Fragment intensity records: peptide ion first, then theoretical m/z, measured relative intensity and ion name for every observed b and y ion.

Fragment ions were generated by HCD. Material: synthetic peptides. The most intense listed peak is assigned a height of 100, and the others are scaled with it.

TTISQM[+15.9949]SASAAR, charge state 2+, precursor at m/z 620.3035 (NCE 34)
175.119 -> 7.8 (y1+)
203.103 -> 64.7 (b2+)
246.156 -> 10.5 (y2+)
316.187 -> 5.0 (b3+)
317.193 -> 14.1 (y3+)
355.169 -> 3.1 (y7++)
403.219 -> 8.0 (b4+)
404.225 -> 28.1 (y4+)
419.198 -> 8.5 (y8++)
462.714 -> 17.4 (y9++)
475.262 -> 21.8 (y5+)
519.256 -> 11.0 (y10++)
531.277 -> 2.3 (b5+)
562.294 -> 66.4 (y6+)
569.780 -> 2.1 (y11++)
678.313 -> 1.0 (b6+)
709.330 -> 53.9 (y7+)
837.388 -> 28.8 (y8+)
924.420 -> 100.0 (y9+)
1037.504 -> 22.3 (y10+)
1138.552 -> 0.9 (y11+)

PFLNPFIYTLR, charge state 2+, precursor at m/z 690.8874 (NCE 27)
175.119 -> 11.2 (y1+)
245.128 -> 60.9 (b2+)
288.203 -> 3.9 (y2+)
358.213 -> 32.5 (b3+)
455.263 -> 3.5 (y7++)
472.255 -> 37.6 (b4+)
512.285 -> 6.0 (y8++)
552.314 -> 13.1 (y4+)
569.308 -> 5.1 (b5+)
642.361 -> 5.9 (y10++)
665.398 -> 7.0 (y5+)
829.461 -> 8.1 (b7+)
909.519 -> 100.0 (y7+)
1023.562 -> 43.0 (y8+)
1136.646 -> 38.7 (y9+)
1283.715 -> 9.1 (y10+)

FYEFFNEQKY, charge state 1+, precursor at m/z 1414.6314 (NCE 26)
310.176 -> 8.5 (y2+)
311.139 -> 12.1 (b2+)
438.235 -> 15.3 (y3+)
440.182 -> 37.7 (b3+)
567.277 -> 30.2 (y4+)
587.250 -> 42.0 (b4+)
681.320 -> 85.1 (y5+)
734.318 -> 29.1 (b5+)
828.389 -> 62.7 (y6+)
848.361 -> 30.3 (b6+)
975.457 -> 84.4 (y7+)
977.404 -> 100.0 (b7+)
1104.500 -> 37.8 (y8+)
1105.463 -> 85.5 (b8+)
1233.557 -> 66.7 (b9+)
1267.563 -> 6.9 (y9+)

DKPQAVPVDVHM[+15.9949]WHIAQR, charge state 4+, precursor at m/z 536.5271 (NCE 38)
175.119 -> 77.3 (y1+)
235.124 -> 9.4 (b4++)
244.129 -> 18.2 (b2+)
244.153 -> 3.2 (y4++)
270.642 -> 13.1 (b5++)
303.178 -> 20.1 (y2+)
312.682 -> 12.4 (y5++)
320.177 -> 11.2 (b6++)
365.515 -> 14.3 (y8+++)
368.703 -> 6.0 (b7++)
374.215 -> 92.9 (y3+)
398.538 -> 8.1 (y9+++)
405.722 -> 3.6 (y6++)
469.241 -> 25.6 (b4+)
479.240 -> 18.4 (y7++)
487.299 -> 70.7 (y4+)
502.254 -> 24.7 (y12+++)
540.278 -> 100.0 (b5+)
547.769 -> 56.5 (y8++)
597.303 -> 33.1 (y9++)
614.310 -> 6.2 (b16+++)
624.358 -> 83.6 (y5+)
639.346 -> 47.3 (b6+)
654.817 -> 40.8 (y10++)
704.351 -> 14.9 (y11++)
752.878 -> 49.7 (y12++)
810.437 -> 66.3 (y6+)
950.486 -> 4.8 (y16++)
950.494 -> 4.8 (b9+)
957.472 -> 20.7 (y7+)
1094.531 -> 10.4 (y8+)

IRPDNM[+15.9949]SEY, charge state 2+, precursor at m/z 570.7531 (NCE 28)
182.081 -> 89.0 (y1+)
270.192 -> 76.5 (b2+)
298.661 -> 3.2 (b5++)
311.124 -> 8.8 (y2+)
367.245 -> 0.7 (b3+)
372.179 -> 45.6 (b6++)
415.695 -> 27.7 (b7++)
480.216 -> 43.8 (b8++)
482.272 -> 15.1 (b4+)
545.191 -> 2.5 (y4+)
596.315 -> 29.3 (b5+)
659.234 -> 2.5 (y5+)
743.350 -> 58.3 (b6+)
830.383 -> 60.6 (b7+)
871.314 -> 52.2 (y7+)
959.425 -> 100.0 (b8+)
1027.415 -> 3.0 (y8+)